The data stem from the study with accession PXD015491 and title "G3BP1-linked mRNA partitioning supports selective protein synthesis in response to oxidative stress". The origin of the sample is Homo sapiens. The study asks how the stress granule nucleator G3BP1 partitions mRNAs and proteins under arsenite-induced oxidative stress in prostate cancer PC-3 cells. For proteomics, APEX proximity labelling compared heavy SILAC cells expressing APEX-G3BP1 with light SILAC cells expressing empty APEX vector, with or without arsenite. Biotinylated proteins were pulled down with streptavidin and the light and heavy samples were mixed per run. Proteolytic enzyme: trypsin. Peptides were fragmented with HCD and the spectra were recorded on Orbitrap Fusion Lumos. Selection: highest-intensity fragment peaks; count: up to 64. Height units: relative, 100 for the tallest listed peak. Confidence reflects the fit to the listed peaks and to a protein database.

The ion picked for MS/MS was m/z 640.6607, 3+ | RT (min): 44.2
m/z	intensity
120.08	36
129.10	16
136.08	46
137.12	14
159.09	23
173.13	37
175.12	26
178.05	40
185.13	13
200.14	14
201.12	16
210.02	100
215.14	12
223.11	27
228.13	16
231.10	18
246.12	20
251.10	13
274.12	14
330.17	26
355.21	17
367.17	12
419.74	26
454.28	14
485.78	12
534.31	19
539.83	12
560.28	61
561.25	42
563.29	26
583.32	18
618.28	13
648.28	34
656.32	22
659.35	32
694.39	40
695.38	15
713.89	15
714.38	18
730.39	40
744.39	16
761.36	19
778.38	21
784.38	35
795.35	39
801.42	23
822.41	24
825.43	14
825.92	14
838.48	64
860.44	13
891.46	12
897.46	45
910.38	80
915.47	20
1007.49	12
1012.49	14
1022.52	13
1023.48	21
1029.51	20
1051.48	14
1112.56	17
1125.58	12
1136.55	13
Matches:
1. K(+8.01)DDPVTNLNNAFEVAEK(+8.01), 0.99
Mods: a heavy SILAC label on K1 and a heavy SILAC label on K17
Chemical formula: C70[13C]12H130N18[15N]4O30
Calculated monoisotopic mass: 1918.9607 Da
Intensity explained: 26%
Cleavages seen: 10 of 16
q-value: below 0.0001
Explained peaks:
m/z 560.28: b10^2
m/z 897.46: y8-H2O
m/z 730.39: y6
m/z 120.08: immonium F
m/z 563.29: b5
m/z 801.42: y7
m/z 778.38: b7
m/z 1029.51: y9
m/z 915.47: y8
m/z 761.36: b7-NH3
m/z 583.32: y5
m/z 355.21: y3
m/z 1012.49: y9-NH3
m/z 454.28: y4
m/z 137.12: y1-H2O
m/z 367.17: b3
m/z 891.46: b8